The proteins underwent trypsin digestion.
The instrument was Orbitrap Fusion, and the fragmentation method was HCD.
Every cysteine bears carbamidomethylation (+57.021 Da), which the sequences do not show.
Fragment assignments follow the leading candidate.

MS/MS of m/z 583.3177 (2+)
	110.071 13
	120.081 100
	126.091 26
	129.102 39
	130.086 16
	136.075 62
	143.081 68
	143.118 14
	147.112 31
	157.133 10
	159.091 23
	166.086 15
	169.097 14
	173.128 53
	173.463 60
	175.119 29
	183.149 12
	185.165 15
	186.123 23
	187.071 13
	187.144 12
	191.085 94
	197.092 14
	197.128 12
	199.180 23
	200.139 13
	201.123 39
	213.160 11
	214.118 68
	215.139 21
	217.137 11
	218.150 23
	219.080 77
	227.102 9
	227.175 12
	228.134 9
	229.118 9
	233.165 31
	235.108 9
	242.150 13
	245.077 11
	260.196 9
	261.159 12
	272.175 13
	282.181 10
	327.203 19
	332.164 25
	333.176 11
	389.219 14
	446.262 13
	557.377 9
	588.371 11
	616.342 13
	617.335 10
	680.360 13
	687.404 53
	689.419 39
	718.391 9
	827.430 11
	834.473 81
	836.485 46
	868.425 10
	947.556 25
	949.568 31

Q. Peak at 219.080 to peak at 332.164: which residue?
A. Spacing 113.084 -> leucine or isoleucine (L/I), residue mass 113.084.

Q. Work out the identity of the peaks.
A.
120.081 immonium F
129.102 y1-H2O
130.086 y1-NH3
147.112 y1
191.085 a2
200.139 y2-H2O
201.123 y2-NH3
218.150 y2
219.080 b2
242.150 internal GAI
332.164 b3
333.176 y3
389.219 internal IFGA
446.262 y4
687.404 y7
834.473 y8
947.556 y9

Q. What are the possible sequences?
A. {"SMIFGAILDAK": "99%"}